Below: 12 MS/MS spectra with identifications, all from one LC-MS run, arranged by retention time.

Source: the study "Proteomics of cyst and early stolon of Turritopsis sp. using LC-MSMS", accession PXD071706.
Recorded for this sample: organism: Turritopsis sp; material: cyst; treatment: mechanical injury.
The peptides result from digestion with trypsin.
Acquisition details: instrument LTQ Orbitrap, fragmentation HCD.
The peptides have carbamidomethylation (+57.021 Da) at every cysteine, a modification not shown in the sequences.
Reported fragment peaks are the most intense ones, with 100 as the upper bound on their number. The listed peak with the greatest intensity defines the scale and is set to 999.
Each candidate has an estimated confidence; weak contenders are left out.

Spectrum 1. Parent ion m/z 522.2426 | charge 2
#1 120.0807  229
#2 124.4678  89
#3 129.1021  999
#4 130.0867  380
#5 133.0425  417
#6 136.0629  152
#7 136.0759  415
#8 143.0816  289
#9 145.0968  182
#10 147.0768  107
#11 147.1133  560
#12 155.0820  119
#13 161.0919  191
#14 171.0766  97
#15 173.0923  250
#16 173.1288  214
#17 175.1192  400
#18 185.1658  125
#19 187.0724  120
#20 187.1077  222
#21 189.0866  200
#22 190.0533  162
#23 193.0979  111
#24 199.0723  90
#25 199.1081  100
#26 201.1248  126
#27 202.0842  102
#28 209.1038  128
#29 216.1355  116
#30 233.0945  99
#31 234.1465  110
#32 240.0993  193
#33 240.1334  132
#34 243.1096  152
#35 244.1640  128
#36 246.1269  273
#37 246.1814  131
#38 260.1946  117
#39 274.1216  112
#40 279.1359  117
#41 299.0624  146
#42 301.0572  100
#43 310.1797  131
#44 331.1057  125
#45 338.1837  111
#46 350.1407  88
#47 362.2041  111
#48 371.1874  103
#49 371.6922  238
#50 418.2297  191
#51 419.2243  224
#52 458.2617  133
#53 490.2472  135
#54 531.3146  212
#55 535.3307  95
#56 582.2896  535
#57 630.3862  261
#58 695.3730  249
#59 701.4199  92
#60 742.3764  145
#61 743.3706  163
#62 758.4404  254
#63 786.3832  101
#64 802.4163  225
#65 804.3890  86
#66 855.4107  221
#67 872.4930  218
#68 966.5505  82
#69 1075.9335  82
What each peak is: 147.1133: y1 +K; 234.1465: y2 +S; 362.2041: y4 +GA; 419.2243: y5 +G; 582.2896: y6 +Y; 695.3730: y7 +I; 855.4107: y8 +C; 189.0866: b2 +ST; 129.1021: y1-18; 130.0867: y1-17; 216.1355: y2-18; 171.0766: b2-18; 331.1057: b3-18; 161.0919: a2; 133.0425: immonium C(cam); 136.0759: immonium Y
Peptide: STCIYGGASK
Assignment confidence: 0.99
Competing matches: none
Modifications: only the fixed ones; Chemical formula: C43H70N12O16S; Intensity explained: 38%; Order not shown by the fragments: S1-T2, G7-A8

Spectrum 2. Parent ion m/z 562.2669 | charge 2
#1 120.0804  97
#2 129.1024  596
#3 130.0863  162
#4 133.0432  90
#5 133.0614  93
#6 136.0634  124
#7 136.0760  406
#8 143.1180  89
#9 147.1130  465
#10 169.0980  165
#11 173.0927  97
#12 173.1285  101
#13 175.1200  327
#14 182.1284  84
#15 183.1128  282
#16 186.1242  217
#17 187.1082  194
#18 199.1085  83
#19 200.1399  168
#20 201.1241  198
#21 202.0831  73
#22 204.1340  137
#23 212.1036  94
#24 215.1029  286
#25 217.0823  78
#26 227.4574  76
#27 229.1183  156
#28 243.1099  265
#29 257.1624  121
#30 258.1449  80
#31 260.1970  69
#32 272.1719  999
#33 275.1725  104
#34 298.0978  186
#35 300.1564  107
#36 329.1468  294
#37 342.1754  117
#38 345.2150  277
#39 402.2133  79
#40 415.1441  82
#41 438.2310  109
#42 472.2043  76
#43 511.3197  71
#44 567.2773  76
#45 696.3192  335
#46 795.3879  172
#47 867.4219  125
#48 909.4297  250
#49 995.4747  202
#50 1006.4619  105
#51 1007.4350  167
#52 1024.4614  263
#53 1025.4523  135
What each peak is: 147.1130: y1 +K; 275.1725: y2 +Q; 438.2310: y3 +Y; 567.2773: y4 +E; 696.3192: y5 +E; 795.3879: y6 +V; 909.4297: y7 +N; 1024.4614: y8 +D; 215.1029: b2 +VD; 329.1468: b3 +N; 129.1024: y1-18; 130.0863: y1-17; 257.1624: y2-18; 258.1449: y2-17; 1007.4350: y8-17; 187.1082: a2; 472.2043: internal-NVEE; 136.0760: immonium Y
Peptide: VDNVEEYQK
Assignment confidence: 0.99
Competing matches: none
Modifications: none; Chemical formula: C48H74N12O19; Intensity explained: 42%; Order not shown by the fragments: none

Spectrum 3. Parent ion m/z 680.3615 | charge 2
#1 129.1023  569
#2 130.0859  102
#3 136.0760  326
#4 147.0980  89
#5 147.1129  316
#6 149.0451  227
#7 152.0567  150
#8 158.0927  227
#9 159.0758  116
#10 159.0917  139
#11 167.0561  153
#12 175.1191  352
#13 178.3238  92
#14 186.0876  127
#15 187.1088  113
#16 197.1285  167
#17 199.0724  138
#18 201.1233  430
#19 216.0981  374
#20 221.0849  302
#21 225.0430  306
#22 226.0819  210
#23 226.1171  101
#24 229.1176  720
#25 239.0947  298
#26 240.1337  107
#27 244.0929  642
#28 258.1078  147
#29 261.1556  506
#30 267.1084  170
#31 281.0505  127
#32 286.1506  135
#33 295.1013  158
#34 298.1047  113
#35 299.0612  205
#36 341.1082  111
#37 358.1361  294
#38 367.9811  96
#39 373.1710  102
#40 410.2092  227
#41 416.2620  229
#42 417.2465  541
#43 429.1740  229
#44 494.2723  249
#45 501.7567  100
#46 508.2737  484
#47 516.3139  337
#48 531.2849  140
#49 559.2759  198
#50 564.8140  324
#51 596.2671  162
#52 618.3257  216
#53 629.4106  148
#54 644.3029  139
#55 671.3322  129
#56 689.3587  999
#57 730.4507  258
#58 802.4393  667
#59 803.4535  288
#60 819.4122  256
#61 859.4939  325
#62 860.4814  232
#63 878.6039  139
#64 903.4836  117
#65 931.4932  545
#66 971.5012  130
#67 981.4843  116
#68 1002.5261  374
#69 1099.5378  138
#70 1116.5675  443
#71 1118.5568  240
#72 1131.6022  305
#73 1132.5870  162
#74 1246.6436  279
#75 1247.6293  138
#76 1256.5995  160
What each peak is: 147.1129: y1 +K; 261.1556: y2 +N; 417.2465: y4 +GV; 516.3139: y5 +V; 629.4106: y6 +I; 730.4507: y7 +T; 859.4939: y8 +E; 494.2723: y9^2+ +Q; 1131.6022: y11 +SG; 1246.6436: y12 +D; 229.1176: b2 +ID; 373.1710: b4 +SG; 129.1023: y1-18; 130.0859: y1-17; 201.1233: a2
Peptide: IDSGQETIVGVNK
Assignment confidence: 0.99
Competing matches: none
Modifications: none; Chemical formula: C57H98N16O22; Intensity explained: 27%; Order not shown by the fragments: S3-G4, G10-V11

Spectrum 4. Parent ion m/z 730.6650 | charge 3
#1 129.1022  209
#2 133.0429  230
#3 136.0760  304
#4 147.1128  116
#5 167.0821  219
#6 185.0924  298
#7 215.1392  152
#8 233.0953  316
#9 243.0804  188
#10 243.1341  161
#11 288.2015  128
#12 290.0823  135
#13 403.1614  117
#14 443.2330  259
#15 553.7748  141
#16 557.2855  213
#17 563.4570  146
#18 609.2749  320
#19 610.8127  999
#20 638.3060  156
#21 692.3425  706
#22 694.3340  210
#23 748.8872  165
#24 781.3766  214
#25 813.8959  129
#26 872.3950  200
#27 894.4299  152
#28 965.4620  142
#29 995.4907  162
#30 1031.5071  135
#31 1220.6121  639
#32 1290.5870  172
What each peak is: 443.2330: y4; 557.2855: y5 +N; 694.3340: y6 +H; 781.3766: y7 +S; 995.4907: y9 +TL; 1220.6121: y11 +PQ; 610.8127: y11^2+; 692.3425: y12^2+ +Y; 748.8872: y13^2+ +I; 965.4620: y17^2+; 553.7748: y10-17^2+; 243.0804: b2-18; 233.0953: a2; 215.1392: internal-TL; 243.1341: internal-EI; 290.0823: internal-CE; 133.0429: immonium C(cam); 136.0760: immonium Y
Peptide: EMGSCEIYPQTLSHNPNGR
Assignment confidence: 0.99
Competing matches: none
Modifications: only the fixed ones; Chemical formula: C90H140N28O32S2; Intensity explained: 68%; Order not shown by the fragments: E1-M2, G3-E6, P9-Q10, T11-L12, P16-R19

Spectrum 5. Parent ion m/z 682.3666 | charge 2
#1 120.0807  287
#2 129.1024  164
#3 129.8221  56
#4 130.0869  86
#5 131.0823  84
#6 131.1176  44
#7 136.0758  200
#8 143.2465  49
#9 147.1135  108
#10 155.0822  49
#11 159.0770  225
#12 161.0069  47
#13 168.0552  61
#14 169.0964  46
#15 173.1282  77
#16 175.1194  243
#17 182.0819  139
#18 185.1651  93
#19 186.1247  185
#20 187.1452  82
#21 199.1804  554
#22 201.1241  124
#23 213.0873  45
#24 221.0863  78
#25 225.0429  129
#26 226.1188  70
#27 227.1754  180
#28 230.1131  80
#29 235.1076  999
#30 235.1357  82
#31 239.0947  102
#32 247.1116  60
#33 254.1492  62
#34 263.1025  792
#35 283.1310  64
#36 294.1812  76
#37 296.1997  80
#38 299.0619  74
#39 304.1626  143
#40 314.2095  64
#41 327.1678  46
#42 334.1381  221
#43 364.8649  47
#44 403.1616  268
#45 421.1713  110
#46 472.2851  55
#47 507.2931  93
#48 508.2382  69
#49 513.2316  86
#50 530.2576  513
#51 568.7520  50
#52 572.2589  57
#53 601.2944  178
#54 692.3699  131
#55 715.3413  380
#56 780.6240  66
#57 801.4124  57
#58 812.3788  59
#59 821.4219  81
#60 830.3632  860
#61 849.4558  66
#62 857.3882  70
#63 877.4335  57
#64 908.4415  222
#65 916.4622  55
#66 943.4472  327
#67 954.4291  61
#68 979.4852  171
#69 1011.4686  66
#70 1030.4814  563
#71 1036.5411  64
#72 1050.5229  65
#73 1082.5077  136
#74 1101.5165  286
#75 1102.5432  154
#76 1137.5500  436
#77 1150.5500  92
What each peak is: 147.1135: y1 +K; 294.1812: y2 +F; 507.2931: y4 +NV; 692.3699: y7 +GGA; 821.4219: y8 +E; 908.4415: y9 +S; 979.4852: y10 +A; 1050.5229: y11 +A; 1137.5500: y12 +S; 227.1754: b2 +II; 314.2095: b3 +S; 129.1024: y1-18; 130.0869: y1-17; 296.1997: b3-18; 199.1804: a2; 230.1131: internal-SAA; 120.0807: immonium F
Peptide: IISAASEGGANVFK
Assignment confidence: 0.99
Competing matches: none
Modifications: none; Chemical formula: C60H98N16O20; Intensity explained: 23%; Order not shown by the fragments: G8-A10, N11-V12
Likely also present: DFASIDNAPEER (2+), giving 175.1194: y1; 263.1025: b2; 304.1626: y2; 334.1381: b3; 421.1713: b4; 530.2576: y4; 601.2944: y5; 715.3413: y6; 830.3632: y7; 943.4472: y8; 1030.4814: y9; 1101.5165: y10

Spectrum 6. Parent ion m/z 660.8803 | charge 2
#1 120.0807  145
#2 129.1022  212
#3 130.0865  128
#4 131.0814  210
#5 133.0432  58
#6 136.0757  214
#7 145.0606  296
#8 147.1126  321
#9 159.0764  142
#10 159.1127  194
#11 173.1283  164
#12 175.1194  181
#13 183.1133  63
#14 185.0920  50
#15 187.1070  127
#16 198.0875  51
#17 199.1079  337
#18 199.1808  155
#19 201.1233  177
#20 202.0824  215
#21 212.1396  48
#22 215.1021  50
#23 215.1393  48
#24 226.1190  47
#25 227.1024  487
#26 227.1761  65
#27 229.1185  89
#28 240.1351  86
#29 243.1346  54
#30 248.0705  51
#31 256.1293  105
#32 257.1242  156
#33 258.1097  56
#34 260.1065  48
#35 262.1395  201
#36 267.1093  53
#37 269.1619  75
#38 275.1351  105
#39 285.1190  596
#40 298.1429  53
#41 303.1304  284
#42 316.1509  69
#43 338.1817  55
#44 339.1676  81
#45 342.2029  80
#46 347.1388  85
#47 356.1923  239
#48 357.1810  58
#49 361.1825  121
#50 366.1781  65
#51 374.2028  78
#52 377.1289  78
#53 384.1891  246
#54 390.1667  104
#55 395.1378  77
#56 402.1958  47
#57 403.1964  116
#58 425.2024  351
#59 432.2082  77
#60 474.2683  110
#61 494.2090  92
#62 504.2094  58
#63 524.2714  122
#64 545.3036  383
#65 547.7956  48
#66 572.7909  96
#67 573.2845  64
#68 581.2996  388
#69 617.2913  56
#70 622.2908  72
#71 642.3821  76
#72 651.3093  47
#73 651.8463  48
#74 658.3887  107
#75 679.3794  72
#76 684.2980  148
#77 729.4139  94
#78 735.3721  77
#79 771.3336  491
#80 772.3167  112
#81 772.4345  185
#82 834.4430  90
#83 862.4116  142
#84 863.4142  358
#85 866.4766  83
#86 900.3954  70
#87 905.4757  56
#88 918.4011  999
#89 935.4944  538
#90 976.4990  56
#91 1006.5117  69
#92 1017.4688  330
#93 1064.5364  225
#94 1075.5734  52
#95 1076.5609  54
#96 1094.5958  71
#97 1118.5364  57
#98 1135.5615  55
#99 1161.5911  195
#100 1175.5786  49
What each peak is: 147.1126: y1 +K; 642.3821: y6; 729.4139: y7 +S; 866.4766: y8 +H; 1094.5958: y10 +DL; 547.7956: y10^2+; 227.1761: b2 +LI; 342.2029: b3 +D; 679.3794: b6 +LHS; 976.4990: b9 +PAE; 1075.5734: b10 +V; 129.1022: y1-18; 130.0865: y1-17; 1076.5609: y10-18; 199.1808: a2
Peptide: LIDLHSPAEVVK
Assignment confidence: 0.90
Competing matches: none
Modifications: none; Chemical formula: C60H101N15O18; Intensity explained: 11%; Order not shown by the fragments: P7-E9
Likely also present: GTPEYNIALGER (2+), giving 159.0764: b2; 175.1194: y1; 256.1293: b3; 361.1825: y3; 474.2683: y4; 545.3036: y5; 658.3887: y6; 772.4345: y7; 935.4944: y8; 1064.5364: y9; 1161.5911: y10

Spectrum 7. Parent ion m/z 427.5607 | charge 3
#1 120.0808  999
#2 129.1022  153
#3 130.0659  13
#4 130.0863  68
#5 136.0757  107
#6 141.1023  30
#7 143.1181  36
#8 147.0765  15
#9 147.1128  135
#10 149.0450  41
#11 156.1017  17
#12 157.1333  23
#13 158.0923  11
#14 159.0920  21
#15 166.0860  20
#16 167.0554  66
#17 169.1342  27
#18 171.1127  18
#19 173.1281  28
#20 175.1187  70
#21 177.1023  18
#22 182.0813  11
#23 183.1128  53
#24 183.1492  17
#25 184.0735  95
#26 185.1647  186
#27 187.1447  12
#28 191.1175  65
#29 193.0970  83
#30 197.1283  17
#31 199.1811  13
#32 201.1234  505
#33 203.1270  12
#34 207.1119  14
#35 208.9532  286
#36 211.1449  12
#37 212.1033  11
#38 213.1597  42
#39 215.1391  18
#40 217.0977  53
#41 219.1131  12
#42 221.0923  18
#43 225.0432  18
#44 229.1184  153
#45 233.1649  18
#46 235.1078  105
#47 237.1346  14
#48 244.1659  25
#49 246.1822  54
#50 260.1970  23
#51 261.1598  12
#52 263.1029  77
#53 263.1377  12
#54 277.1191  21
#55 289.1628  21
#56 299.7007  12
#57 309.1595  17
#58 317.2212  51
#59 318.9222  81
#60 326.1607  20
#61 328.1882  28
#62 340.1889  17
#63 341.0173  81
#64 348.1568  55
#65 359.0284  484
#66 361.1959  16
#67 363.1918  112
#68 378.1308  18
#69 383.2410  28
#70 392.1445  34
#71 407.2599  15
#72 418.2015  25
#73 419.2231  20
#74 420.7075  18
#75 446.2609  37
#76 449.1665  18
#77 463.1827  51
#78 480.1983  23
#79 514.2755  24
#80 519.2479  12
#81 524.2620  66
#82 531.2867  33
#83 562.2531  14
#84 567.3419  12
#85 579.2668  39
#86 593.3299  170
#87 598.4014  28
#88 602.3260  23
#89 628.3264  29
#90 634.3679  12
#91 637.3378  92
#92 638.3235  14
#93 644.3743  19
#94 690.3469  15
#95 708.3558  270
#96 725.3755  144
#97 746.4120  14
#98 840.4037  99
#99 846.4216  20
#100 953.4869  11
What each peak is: 147.1128: y1 +K; 246.1822: y2 +V; 383.2410: y3 +H; 514.2755: y4 +M; 628.3264: y5 +N; 725.3755: y6 +P; 363.1918: y6^2+; 840.4037: y7 +D; 420.7075: y7^2+; 953.4869: y8 +I; 229.1184: b2 +DL; 328.1882: b3 +V; 129.1022: y1-18; 130.0863: y1-17; 708.3558: y6-17; 201.1234: a2; 579.2668: internal-PNMHV
Peptide: DLVIDPNMHVK
Assignment confidence: 0.99
Competing matches: none
Modifications: none; Chemical formula: C56H93N15O17S; Intensity explained: 29%; Order not shown by the fragments: D1-L2

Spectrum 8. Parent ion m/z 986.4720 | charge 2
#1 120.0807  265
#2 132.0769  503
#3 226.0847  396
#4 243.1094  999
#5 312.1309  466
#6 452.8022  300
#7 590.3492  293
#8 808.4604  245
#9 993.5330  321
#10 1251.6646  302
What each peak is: 590.3492: y5; 808.4604: y7 +FA; 993.5330: y9 +AN; 243.1094: b2 +NQ; 226.0847: b2-17; 312.1309: b3-18; 120.0807: immonium F
Peptide: NQSFNMEQANFATQTLK
Assignment confidence: 0.90
Competing matches: none
Modifications: none; Chemical formula: C84H130N24O29S; Intensity explained: 73%; Order not shown by the fragments: N1-Q2, S3-Q8, A9-N10, F11-A12, T13-K17

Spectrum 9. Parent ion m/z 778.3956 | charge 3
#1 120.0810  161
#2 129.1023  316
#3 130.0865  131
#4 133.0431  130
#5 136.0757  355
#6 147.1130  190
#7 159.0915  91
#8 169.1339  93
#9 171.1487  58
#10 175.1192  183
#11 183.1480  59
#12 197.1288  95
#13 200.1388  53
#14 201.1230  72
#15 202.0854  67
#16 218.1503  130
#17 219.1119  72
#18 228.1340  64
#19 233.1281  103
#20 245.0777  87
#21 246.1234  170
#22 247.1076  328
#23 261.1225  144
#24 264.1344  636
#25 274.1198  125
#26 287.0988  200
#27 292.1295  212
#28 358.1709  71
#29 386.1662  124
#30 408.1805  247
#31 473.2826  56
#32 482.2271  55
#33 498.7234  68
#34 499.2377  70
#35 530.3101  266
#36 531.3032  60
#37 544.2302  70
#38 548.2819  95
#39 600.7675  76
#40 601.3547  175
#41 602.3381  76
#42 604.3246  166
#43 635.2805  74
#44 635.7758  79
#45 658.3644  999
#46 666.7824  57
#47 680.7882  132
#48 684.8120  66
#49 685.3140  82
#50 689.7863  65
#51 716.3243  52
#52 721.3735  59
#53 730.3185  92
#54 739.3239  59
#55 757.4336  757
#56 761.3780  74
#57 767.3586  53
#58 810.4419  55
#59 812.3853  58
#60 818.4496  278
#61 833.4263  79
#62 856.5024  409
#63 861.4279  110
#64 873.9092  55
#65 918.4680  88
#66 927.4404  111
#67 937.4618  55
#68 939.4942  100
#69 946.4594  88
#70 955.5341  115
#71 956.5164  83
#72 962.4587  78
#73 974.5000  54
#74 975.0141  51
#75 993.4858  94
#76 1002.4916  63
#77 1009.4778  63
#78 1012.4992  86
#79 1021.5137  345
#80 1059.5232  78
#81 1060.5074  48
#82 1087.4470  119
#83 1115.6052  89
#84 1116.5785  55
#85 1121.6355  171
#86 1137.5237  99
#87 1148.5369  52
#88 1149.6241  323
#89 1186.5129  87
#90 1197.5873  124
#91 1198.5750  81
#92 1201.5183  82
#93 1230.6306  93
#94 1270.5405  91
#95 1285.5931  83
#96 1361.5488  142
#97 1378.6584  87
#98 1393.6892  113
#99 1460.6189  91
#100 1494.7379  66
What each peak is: 175.1192: y1 +R; 473.2826: y5; 530.3101: y6 +G; 658.3644: y8 +GA; 757.4336: y9 +V; 856.5024: y10 +V; 1115.6052: y12 +CV; 1230.6306: y13 +D; 1393.6892: y14 +Y; 1494.7379: y15 +T; 873.9092: y17^2+ +DH; 1021.5137: y20^2+ +PVV; 292.1295: b2 +QY; 689.7863: b11^2+; 739.3239: b12^2+ +V; 1012.4992: y20-18^2+; 274.1198: b2-18; 685.3140: b6-17; 1201.5183: b10-17; 600.7675: b10-18^2+; 1361.5488: b11-17; 680.7882: b11-18^2+; 1460.6189: b12-17; 730.3185: b12-18^2+; 264.1344: a2; 169.1339: internal-PV-28; 197.1288: internal-PV; 228.1340: internal-VGA; 233.1281: internal-YP-28; 261.1225: internal-YP; 548.2819: internal-PVVDH; 133.0431: immonium C(cam); 136.0757: immonium Y
Peptide: QYPVVDHTYDCVVVGAGGAGLR
Assignment confidence: 0.90
Competing matches: none
Modifications: only the fixed ones; Chemical formula: C102H157N29O32S; Intensity explained: 48%; Order not shown by the fragments: Q1-Y2, P3-V5, D6-H7, G15-A16, G18-L21

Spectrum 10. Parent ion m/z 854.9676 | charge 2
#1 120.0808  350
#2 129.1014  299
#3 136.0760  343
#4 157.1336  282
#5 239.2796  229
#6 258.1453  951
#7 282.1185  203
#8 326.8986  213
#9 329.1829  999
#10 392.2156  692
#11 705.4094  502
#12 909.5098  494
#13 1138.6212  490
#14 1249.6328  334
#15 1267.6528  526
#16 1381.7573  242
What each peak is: 392.2156: y4; 705.4094: y7 +TIV; 909.5098: y9 +GF; 1138.6212: y11 +TQ; 1267.6528: y12 +E; 258.1453: b3 +TGV; 329.1829: b4 +A; 129.1014: y1-18; 1249.6328: y12-18; 120.0808: immonium F
Peptide: TGVAIETQGFTIVTSGK
Assignment confidence: 0.90
Competing matches: none
Modifications: none; Chemical formula: C75H125N19O26; Intensity explained: 79%; Order not shown by the fragments: T1-V3, T7-Q8, G9-F10, T11-V13, T14-K17

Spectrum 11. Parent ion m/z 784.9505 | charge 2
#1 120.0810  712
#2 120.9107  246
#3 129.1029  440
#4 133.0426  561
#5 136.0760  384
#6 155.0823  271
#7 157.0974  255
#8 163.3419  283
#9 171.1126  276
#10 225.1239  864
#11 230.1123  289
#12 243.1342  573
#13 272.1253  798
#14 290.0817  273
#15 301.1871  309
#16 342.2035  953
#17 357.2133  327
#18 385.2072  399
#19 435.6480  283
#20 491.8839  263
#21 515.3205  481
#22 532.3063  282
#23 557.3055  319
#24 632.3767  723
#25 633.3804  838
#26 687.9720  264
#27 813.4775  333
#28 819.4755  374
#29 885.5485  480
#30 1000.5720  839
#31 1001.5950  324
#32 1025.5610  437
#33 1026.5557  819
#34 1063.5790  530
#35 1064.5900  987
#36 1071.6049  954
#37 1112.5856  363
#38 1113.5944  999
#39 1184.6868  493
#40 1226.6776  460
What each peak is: 301.1871: y3 +GPK; 515.3205: y5 +TL; 885.5485: y9; 1000.5720: y10 +D; 1071.6049: y11 +A; 1184.6868: y12 +L; 157.0974: b2 +GV; 272.1253: b3 +D; 385.2072: b4 +L; 129.1029: a2; 357.2133: a4; 342.2035: internal-DLL
Peptide: GVDLLADTVAVTLGPK
Assignment confidence: 0.99
Competing matches: none
Modifications: none; Chemical formula: C70H121N17O23; Intensity explained: 34%; Order not shown by the fragments: G1-V2, T8-V11, T12-L13, G14-K16

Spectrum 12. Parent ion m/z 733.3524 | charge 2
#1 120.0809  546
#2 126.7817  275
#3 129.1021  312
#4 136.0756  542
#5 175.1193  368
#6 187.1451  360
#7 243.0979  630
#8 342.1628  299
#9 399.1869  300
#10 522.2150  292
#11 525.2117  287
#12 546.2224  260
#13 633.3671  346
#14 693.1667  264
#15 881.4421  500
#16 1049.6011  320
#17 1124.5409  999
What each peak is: 175.1193: y1 +R; 881.4421: y7; 1124.5409: y9 +GW; 243.0979: b2 +[+42.0106]-AE; 342.1628: b3 +V; 399.1869: b4 +G; 633.3671: y5-18; 136.0756: immonium Y
Peptide: [+42.0106]-AEVGWDDVTYLR
Assignment confidence: 0.90
Competing matches: none
Modifications: acetylation on the N-terminus; Chemical formula: C66H96N16O22; Intensity explained: 58%; Order not shown by the fragments: A1-E2, D6-L11